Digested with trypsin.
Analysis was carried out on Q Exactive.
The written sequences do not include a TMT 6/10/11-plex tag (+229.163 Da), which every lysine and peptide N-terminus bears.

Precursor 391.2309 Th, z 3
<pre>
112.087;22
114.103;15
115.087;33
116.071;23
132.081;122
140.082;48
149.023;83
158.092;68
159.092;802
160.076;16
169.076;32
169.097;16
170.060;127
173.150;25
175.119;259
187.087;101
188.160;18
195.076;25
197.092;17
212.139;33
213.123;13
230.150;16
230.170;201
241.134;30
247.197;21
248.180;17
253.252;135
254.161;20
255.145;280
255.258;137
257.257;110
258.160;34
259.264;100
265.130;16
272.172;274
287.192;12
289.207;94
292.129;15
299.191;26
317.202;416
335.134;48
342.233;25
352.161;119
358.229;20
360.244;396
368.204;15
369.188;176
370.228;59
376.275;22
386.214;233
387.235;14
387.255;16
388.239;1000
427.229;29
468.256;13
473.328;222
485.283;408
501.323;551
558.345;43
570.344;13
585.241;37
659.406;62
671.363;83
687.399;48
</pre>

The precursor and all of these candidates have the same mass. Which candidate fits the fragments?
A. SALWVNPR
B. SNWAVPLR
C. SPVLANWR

Answer: A
Matched b and y ion counts: 9 for A, 2 for B and 2 for C.

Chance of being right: 0.99
Assignments:
112.087 R-NH3 immonium
158.092 y1-NH3
159.092 W immonium
175.119 y1
230.170 intact tag
254.161 y2-H2O
255.145 y2-NH3
272.172 y2
289.207 a1
317.202 b1
360.244 a2
368.204 y3-H2O
369.188 y3-NH3
370.228 b2-H2O
386.214 y3
388.239 b2
468.256 y4-NH3
473.328 a3
485.283 y4
501.323 b3
659.406 a4
671.363 y5
687.399 b4